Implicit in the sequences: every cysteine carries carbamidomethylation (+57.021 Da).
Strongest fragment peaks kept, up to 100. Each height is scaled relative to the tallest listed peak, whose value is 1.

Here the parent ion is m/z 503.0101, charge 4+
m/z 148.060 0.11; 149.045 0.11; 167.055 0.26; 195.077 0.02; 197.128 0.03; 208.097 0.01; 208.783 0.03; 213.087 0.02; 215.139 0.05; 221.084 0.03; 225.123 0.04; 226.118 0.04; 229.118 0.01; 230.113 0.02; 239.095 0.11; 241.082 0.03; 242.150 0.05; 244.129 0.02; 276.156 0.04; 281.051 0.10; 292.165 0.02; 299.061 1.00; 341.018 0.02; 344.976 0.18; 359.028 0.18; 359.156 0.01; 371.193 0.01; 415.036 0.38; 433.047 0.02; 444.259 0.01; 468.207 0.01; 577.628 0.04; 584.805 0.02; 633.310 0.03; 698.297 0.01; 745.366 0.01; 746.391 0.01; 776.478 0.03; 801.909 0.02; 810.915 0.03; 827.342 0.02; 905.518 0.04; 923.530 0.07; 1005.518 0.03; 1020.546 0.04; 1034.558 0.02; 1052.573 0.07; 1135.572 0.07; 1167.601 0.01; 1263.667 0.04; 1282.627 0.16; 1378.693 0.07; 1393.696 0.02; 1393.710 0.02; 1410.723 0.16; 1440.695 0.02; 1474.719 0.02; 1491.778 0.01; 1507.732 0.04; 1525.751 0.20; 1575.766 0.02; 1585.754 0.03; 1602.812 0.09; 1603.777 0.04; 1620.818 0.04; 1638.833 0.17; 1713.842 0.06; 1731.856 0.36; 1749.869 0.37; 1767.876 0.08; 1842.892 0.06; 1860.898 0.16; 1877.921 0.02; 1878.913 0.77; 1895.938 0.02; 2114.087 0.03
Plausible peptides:
* IQELDKDDESLRKYKE (99%)
Calculated monoisotopic mass: 2008.0113 Da | Precursor mass error: -0.0 ppm | Intensity explained: 39% | Bond coverage: 11 of 15 | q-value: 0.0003 | From protein: Rho GDP-dissociation inhibitor 1 (ARHGDIA, P52565) | Position in protein: 38-53 | Species: Homo sapiens | Measured neutral mass: 2008.011 Da
Peak identities:
148.060 y1
225.123 b2-NH3
242.150 b2
276.156 y2
359.156 internal DKD
371.193 b3
633.310 y10-NH3++
810.915 y13-H2O++
905.518 y7-H2O
923.530 y7
1034.558 y8-H2O
1052.573 y8
1167.601 y9
1282.627 y10
1393.696 y11-NH3
1410.723 y11
1507.732 y12-H2O
1525.751 y12
1620.818 y13-H2O
1638.833 y13
1749.869 y14-H2O
1767.876 y14
1877.921 y15-H2O
1878.913 y15-NH3
1895.938 y15

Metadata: Sample from Homo sapiens. Recorded for this sample: strain: HEK 293T cells (expression host); material: purified recombinant Sgk3 protein; extract: GluC digest. The digesting enzyme was Glu-C. Instrument = Q Exactive. Charge deconvolution was applied to those fragments whose charge was readable.